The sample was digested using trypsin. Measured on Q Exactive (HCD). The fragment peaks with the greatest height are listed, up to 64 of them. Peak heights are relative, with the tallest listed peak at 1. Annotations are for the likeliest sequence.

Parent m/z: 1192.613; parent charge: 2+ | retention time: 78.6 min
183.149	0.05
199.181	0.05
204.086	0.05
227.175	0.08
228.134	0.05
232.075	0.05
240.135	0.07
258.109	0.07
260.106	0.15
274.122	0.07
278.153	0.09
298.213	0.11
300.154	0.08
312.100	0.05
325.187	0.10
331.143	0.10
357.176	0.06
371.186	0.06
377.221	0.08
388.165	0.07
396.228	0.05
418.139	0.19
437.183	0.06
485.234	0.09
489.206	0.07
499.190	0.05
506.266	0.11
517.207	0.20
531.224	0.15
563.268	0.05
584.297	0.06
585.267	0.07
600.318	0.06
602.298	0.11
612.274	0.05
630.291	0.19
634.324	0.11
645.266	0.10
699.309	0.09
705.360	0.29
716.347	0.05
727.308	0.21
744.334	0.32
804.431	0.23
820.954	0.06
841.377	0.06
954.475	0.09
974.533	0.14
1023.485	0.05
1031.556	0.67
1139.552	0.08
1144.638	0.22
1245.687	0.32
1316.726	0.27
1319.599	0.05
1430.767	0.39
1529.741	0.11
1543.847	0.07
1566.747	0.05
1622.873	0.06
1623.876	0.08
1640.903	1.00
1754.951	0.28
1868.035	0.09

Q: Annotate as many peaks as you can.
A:
y2	278.15
y3	377.22
y4	506.27
y5	634.32
y6	705.36
y7	804.43
y9	974.53
y10	1031.56
y11	1144.64
y12	1245.69
y13	1316.73
y14	1430.77
y15	1543.85
y16	1640.90
y16^2	820.95
y17	1754.95
y18	1868.04
b2	260.11
b3	331.14
b4	388.17
b5	517.21
b6	630.29
b7	744.33
b9	954.48
b11	1139.55
y16-NH3	1623.88
b7-NH3	727.31
a6	602.30
int(LN)	228.13
int(C(cam)A)	232.08
int(QE)	258.11
int(GEL)	300.15
int(LNP)	325.19
int(ELN)	357.18
int(C(cam)AGE)	418.14

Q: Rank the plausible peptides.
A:
1. VC(cam)AGELNPINATIGGIVAQEVMK	high, 90%

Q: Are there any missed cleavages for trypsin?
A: No missed sites.

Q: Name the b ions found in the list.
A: b2, b3, b4, b5, b6, b7, b9 and b11.

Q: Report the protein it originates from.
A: E1 ubiquitin-activating enzyme (PSYICH_LOCUS677, A0A9P0CED6), residues 379 to 401.